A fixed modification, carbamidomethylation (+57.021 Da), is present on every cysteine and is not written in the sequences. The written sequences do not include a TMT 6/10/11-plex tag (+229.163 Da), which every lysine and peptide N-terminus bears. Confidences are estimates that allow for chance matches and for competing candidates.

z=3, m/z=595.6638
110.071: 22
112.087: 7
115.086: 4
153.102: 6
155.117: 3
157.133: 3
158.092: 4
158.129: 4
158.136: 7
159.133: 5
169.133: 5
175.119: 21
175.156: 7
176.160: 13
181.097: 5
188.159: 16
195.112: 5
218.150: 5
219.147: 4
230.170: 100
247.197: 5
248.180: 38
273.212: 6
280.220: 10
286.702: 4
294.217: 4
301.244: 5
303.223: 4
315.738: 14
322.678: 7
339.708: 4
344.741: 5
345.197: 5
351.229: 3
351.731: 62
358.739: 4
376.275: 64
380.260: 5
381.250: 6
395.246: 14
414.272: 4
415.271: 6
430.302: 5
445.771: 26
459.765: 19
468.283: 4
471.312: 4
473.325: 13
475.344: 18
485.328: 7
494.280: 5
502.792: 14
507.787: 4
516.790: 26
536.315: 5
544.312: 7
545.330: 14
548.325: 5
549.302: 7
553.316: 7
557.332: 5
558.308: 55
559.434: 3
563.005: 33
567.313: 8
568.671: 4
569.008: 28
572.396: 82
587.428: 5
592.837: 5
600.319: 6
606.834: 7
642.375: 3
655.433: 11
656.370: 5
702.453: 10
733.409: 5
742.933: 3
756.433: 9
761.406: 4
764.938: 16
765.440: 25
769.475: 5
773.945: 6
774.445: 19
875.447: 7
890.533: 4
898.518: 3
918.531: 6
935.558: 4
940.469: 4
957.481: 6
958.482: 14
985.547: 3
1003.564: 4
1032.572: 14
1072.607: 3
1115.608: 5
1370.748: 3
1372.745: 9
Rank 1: KDSENT(+79.97)PVK
Estimated probability: 99%
Also possible: n/a
Mods: phosphorylation on T6 | Molecular formula: C66[13C]12H133N15[15N]3O26P | Precursor error: +0.3 ppm | Bonds covered: 8 of 8 | Source protein: SWI/SNF complex subunit SMARCC1 (SMARCC1, Q92922) | Position in protein: 393-401 | Taxon: Homo sapiens | Measured neutral mass: 1783.970 Da
Matched peaks: 230.17 (intact tag), 286.70 (y3++), 294.22 (b1++), 351.73 (b2++), 376.28 (y1+), 395.25 (b3++), 459.77 (b4++), 475.34 (y2+), 507.79 (b5-H2O++), 516.79 (b5++), 558.31 (b6-H3PO4++), 559.43 (a1+), 563.01 (precursor-H3PO4+++), 572.40 (y3+), 587.43 (b1+), 606.83 (b7-H3PO4++), 655.43 (y4-H3PO4+), 656.37 (b8-H3PO4++), 702.45 (b2+), 769.48 (y5-H3PO4+), 890.53 (a4+), 898.52 (y6-H3PO4+), 918.53 (b4+), 985.55 (y7-H3PO4+), 1032.57 (b5+), 1115.61 (b6-H3PO4+)

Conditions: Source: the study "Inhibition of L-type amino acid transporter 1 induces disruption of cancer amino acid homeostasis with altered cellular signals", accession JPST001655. Sample organism: Homo sapiens. Sample details: material: biliary tract cancer cells; strain: KKU-213; time: 30 min; extract: Fe(III)-IMAC phosphopeptide enrichment. Proteins were cut into peptides with trypsin. The instrument was Q Exactive.